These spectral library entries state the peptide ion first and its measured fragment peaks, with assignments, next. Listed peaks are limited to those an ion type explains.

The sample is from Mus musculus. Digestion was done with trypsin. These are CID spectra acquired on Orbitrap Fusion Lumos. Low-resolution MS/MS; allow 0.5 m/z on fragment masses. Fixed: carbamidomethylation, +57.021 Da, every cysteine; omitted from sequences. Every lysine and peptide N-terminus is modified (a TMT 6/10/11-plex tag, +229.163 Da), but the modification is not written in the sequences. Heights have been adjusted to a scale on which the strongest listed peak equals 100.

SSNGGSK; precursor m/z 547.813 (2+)
MZ:317.21 | relInt:13 | ion:b1
MZ:376.24 | relInt:15 | ion:y1 or a2
MZ:386.17 | relInt:2 | ion:b2-H2O
MZ:404.22 | relInt:9 | ion:b2
MZ:463.29 | relInt:5 | ion:y2
MZ:490.37 | relInt:4 | ion:a3
MZ:500.17 | relInt:2 | ion:b3-H2O
MZ:518.21 | relInt:18 | ion:b3
MZ:519.34 | relInt:2 | ion:b3+i
MZ:520.34 | relInt:9 | ion:y3
MZ:521.37 | relInt:2 | ion:y3+i
MZ:539.17 | relInt:100 | ion:prec-H2O^2
MZ:575.28 | relInt:5 | ion:b4
MZ:577.36 | relInt:19 | ion:y4
MZ:578.34 | relInt:2 | ion:y4+i
MZ:632.31 | relInt:5 | ion:b5
MZ:674.37 | relInt:4 | ion:y5-NH3
MZ:691.37 | relInt:17 | ion:y5
MZ:692.40 | relInt:2 | ion:y5+i
MZ:719.37 | relInt:6 | ion:b6
MZ:720.30 | relInt:2 | ion:b6+i
MZ:760.41 | relInt:2 | ion:y6-H2O
MZ:778.37 | relInt:26 | ion:y6
MZ:779.37 | relInt:4 | ion:y6+i
Confidence: very strong, 99%

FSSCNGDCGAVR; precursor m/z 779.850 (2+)
MZ:349.24 | relInt:4 | ion:a1
MZ:377.17 | relInt:11 | ion:b1
MZ:464.21 | relInt:7 | ion:b2
MZ:544.28 | relInt:3 | ion:y5-H2O
MZ:545.26 | relInt:6 | ion:y5-NH3
MZ:551.29 | relInt:5 | ion:b3
MZ:562.26 | relInt:92 | ion:y5
MZ:563.17 | relInt:12 | ion:y5+i
MZ:659.29 | relInt:2 | ion:y6-H2O
MZ:683.21 | relInt:2 | ion:a4
MZ:711.29 | relInt:5 | ion:b4
MZ:734.39 | relInt:20 | ion:y7
MZ:770.98 | relInt:15 | ion:prec-H2O^2
MZ:825.33 | relInt:6 | ion:b5
MZ:848.37 | relInt:4 | ion:y8
MZ:882.39 | relInt:3 | ion:b6
MZ:979.41 | relInt:3 | ion:b7-H2O
MZ:980.39 | relInt:3 | ion:b7-NH3
MZ:997.40 | relInt:100 | ion:b7
MZ:998.40 | relInt:18 | ion:b7+i
MZ:1008.33 | relInt:4 | ion:y9
MZ:1095.40 | relInt:9 | ion:y10
MZ:1096.44 | relInt:3 | ion:y10+i
MZ:1157.43 | relInt:4 | ion:b8
MZ:1182.39 | relInt:24 | ion:y11
MZ:1183.41 | relInt:6 | ion:y11+i
MZ:1214.43 | relInt:4 | ion:b9
MZ:1285.48 | relInt:13 | ion:b10
MZ:1286.50 | relInt:3 | ion:b10+i
MZ:1384.53 | relInt:13 | ion:b11
MZ:1385.52 | relInt:4 | ion:b11+i
Confidence: very strong, 99%

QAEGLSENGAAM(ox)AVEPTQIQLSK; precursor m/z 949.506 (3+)
MZ:376.27 | relInt:51 | ion:y1
MZ:463.28 | relInt:14 | ion:y2
MZ:558.29 | relInt:10 | ion:b3
MZ:572.45 | relInt:29 | ion:y8^2
MZ:576.34 | relInt:11 | ion:y3
MZ:593.76 | relInt:6 | ion:b10^2
MZ:629.38 | relInt:12 | ion:b11^2
MZ:636.99 | relInt:15 | ion:y9^2
MZ:694.06 | relInt:14 | ion:b12-H2O^2
MZ:703.02 | relInt:44 | ion:b12^2
MZ:704.40 | relInt:27 | ion:y4
MZ:705.45 | relInt:5 | ion:y4+i
MZ:728.41 | relInt:22 | ion:b5
MZ:738.52 | relInt:59 | ion:b13^2
MZ:779.10 | relInt:11 | ion:b14-H2O^2
MZ:788.00 | relInt:52 | ion:b14^2
MZ:795.55 | relInt:8 | ion:y12^2
MZ:815.46 | relInt:8 | ion:b6
MZ:817.47 | relInt:19 | ion:y5
MZ:831.16 | relInt:6 | ion:y13^2
MZ:843.54 | relInt:8 | ion:b15-H2O^2
MZ:852.53 | relInt:19 | ion:b15^2
MZ:895.14 | relInt:6 | ion:y15^2
MZ:1058.53 | relInt:7 | ion:b8
MZ:1072.15 | relInt:44 | ion:b19^2
MZ:1115.57 | relInt:6 | ion:b9
MZ:1143.65 | relInt:100 | ion:y8
MZ:1144.62 | relInt:35 | ion:y8+i
MZ:1186.48 | relInt:18 | ion:b10
MZ:1187.45 | relInt:7 | ion:b10+i
MZ:1192.76 | relInt:33 | ion:b21^2
MZ:1227.24 | relInt:6 | ion:b22-H2O^2
MZ:1236.30 | relInt:13 | ion:b22^2 or y22-H2O^2
MZ:1257.57 | relInt:21 | ion:b11
MZ:1258.56 | relInt:11 | ion:b11+i
MZ:1272.67 | relInt:71 | ion:y9
MZ:1273.65 | relInt:27 | ion:y9+i
MZ:1371.71 | relInt:13 | ion:y10
MZ:1372.74 | relInt:6 | ion:y10+i
MZ:1404.59 | relInt:11 | ion:b12
MZ:1475.60 | relInt:7 | ion:b13
MZ:1574.70 | relInt:19 | ion:b14
MZ:1575.69 | relInt:10 | ion:b14+i
MZ:1703.74 | relInt:28 | ion:b15
MZ:1704.74 | relInt:18 | ion:b15+i
Confidence: very strong, 99%

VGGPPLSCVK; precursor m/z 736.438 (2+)
MZ:301.20 | relInt:19 | ion:a1
MZ:329.29 | relInt:19 | ion:b1
MZ:376.21 | relInt:26 | ion:y1
MZ:386.13 | relInt:13 | ion:b2
MZ:443.27 | relInt:33 | ion:b3
MZ:515.43 | relInt:13 | ion:y7^2
MZ:635.27 | relInt:21 | ion:y3
MZ:704.32 | relInt:100 | ion:y4-H2O
MZ:722.49 | relInt:31 | ion:y4
MZ:727.40 | relInt:71 | ion:prec-H2O^2
MZ:932.48 | relInt:16 | ion:y6
MZ:1029.52 | relInt:49 | ion:y7
MZ:1086.58 | relInt:15 | ion:y8
MZ:1143.57 | relInt:58 | ion:y9
Confidence: very strong, 99%

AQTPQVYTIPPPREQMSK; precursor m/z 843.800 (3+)
MZ:429.24 | relInt:17 | ion:b2
MZ:530.26 | relInt:29 | ion:b3
MZ:531.26 | relInt:7 | ion:b3+i
MZ:650.08 | relInt:100 | ion:y9^2
MZ:706.57 | relInt:10 | ion:y10^2
MZ:755.36 | relInt:27 | ion:b5
MZ:756.35 | relInt:11 | ion:b5+i
MZ:854.47 | relInt:13 | ion:b6
MZ:1000.82 | relInt:67 | ion:y15^2
MZ:1100.50 | relInt:12 | ion:b8-H2O
MZ:1115.35 | relInt:17 | ion:y17^2
MZ:1118.56 | relInt:10 | ion:b8
MZ:1119.54 | relInt:8 | ion:b8+i
MZ:1201.64 | relInt:10 | ion:y8
MZ:1202.68 | relInt:7 | ion:y8+i
MZ:1213.67 | relInt:10 | ion:b9-H2O
MZ:1231.64 | relInt:19 | ion:b9
MZ:1232.66 | relInt:16 | ion:b9+i
MZ:1298.69 | relInt:62 | ion:y9
MZ:1299.69 | relInt:56 | ion:y9+i
Confidence: very strong, 99%